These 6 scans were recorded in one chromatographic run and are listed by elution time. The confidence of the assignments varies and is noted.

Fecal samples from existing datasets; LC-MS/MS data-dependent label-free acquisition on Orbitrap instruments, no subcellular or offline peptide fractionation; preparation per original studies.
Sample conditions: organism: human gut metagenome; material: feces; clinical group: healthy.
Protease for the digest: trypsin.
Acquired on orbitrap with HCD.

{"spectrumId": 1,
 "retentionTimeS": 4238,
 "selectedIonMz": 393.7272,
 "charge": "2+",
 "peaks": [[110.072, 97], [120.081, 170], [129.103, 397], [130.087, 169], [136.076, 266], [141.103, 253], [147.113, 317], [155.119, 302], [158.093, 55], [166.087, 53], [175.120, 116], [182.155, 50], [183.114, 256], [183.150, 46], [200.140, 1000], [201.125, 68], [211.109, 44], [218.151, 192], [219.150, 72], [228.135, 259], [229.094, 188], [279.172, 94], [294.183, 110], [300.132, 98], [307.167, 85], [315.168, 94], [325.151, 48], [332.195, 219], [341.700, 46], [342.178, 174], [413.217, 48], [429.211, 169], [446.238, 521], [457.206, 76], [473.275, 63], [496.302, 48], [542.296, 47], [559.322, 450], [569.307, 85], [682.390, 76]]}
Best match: NLINNAK
Estimated confidence: 90%
Could also be: none found
Fragment ions: y_1+ = 147.113, y_2+ = 218.151, y_3+ = 332.195, y_4+ = 446.238, y_5+ = 559.322, b_2+ = 228.135, b_5+ = 569.307, y_1-H2O+ = 129.103, y_1-NH3+ = 130.087, y_2-NH3+ = 201.125, y_3-NH3+ = 315.168, y_4-NH3+ = 429.211, y_5-NH3+ = 542.296, b_2-NH3+ = 211.109, a_2+ = 200.140, int NN = 229.094, int NNA = 300.132, int INN = 342.178, int INNA = 413.217

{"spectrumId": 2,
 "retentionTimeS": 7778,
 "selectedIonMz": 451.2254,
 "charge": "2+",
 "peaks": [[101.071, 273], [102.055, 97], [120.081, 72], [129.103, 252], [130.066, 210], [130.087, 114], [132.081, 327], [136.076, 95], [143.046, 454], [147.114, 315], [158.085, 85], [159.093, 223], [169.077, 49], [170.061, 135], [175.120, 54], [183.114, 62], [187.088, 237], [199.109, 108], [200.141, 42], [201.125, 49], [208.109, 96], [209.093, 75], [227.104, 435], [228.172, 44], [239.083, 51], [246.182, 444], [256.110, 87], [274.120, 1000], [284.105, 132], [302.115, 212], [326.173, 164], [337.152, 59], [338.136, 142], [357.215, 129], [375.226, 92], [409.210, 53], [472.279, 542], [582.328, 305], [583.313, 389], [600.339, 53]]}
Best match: DWQPEVK
Estimated confidence: 90%
Could also be: none found
Fragment ions: y_1+ = 147.114, y_2+ = 246.182, y_3+ = 375.226, y_4+ = 472.279, y_5+ = 600.339, b_2+ = 302.115, y_1-H2O+ = 129.103, y_1-NH3+ = 130.087, y_2-H2O+ = 228.172, y_3-H2O+ = 357.215, y_5-H2O+ = 582.328, y_5-NH3+ = 583.313, b_2-H2O+ = 284.105, a_2+ = 274.120, int PE-CO = 199.109, int PE-H2O = 209.093, int PE = 227.104, int PEV = 326.173, Imm-Q = 101.071, Imm-E = 102.055, Imm-W = 159.093

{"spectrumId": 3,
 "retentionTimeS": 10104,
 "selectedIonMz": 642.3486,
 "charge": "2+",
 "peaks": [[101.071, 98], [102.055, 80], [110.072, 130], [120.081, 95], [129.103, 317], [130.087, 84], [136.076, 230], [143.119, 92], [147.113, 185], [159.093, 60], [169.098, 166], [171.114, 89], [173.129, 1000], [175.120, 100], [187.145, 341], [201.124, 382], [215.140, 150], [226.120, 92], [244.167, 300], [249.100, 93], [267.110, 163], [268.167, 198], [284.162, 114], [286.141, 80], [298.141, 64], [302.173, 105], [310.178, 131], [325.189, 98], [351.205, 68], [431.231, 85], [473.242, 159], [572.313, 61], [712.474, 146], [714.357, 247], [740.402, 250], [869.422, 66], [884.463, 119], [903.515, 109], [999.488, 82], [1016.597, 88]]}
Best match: TVTIEPAVYYK
Estimated confidence: 98%
Could also be: none found
Fragment ions: y_1+ = 147.113, y_2+ = 310.178, y_3+ = 473.242, y_4+ = 572.313, y_6+ = 740.402, b_2+ = 201.124, b_3+ = 302.173, y_1-H2O+ = 129.103, y_1-NH3+ = 130.087, b_3-H2O+ = 284.162, a_2+ = 173.129, int AV-CO = 143.119, int PA = 169.098, int AV = 171.114, int TI-CO = 187.145, int TI = 215.140, int PAV = 268.167, int EPA = 298.141, int PAVY = 431.231, Imm-E = 102.055, Imm-Y = 136.076

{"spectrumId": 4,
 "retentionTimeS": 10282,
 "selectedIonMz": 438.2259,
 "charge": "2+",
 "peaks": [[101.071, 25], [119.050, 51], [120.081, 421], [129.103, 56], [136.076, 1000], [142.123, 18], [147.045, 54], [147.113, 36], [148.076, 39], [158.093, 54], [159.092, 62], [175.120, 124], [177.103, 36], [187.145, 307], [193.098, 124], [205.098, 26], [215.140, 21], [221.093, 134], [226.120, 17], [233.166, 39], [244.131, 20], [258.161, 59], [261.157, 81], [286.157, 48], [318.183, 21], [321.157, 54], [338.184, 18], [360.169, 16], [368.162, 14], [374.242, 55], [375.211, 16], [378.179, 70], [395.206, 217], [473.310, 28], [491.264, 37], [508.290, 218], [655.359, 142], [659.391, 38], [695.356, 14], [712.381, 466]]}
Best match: YGFLGYR
Estimated confidence: 95%
Could also be: none found
Fragment ions: y_1+ = 175.120, y_2+ = 338.184, y_3+ = 395.206, y_4+ = 508.290, y_5+ = 655.359, y_6+ = 712.381, b_2+ = 221.093, b_3+ = 368.162, y_1-NH3+ = 158.093, y_2-NH3+ = 321.157, y_3-NH3+ = 378.179, y_4-NH3+ = 491.264, y_6-NH3+ = 695.356, a_2+ = 193.098, int GF-CO = 177.103, int GF = 205.098, int GFL = 318.183, Imm-F = 120.081, Imm-Y = 136.076

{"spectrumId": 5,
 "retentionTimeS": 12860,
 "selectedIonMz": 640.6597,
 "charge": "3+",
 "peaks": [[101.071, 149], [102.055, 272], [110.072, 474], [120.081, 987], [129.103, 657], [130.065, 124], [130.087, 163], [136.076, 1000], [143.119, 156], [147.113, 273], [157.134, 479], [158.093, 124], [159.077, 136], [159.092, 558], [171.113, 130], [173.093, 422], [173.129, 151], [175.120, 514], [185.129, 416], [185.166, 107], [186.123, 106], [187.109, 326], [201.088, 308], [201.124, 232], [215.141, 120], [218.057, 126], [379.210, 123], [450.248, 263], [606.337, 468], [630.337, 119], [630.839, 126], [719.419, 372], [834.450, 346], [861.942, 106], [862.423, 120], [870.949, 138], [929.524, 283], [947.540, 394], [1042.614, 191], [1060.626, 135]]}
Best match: unidentified

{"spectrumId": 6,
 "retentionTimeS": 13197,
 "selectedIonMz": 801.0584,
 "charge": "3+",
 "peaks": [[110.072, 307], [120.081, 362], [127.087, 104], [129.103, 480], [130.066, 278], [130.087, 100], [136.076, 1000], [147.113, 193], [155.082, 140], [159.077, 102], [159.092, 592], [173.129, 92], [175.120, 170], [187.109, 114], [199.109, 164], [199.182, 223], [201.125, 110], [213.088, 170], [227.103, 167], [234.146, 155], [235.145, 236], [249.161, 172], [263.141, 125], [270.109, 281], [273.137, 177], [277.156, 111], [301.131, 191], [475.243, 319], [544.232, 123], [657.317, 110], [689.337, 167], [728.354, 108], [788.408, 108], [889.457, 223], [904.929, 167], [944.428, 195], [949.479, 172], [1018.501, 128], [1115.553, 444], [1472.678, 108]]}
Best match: not identified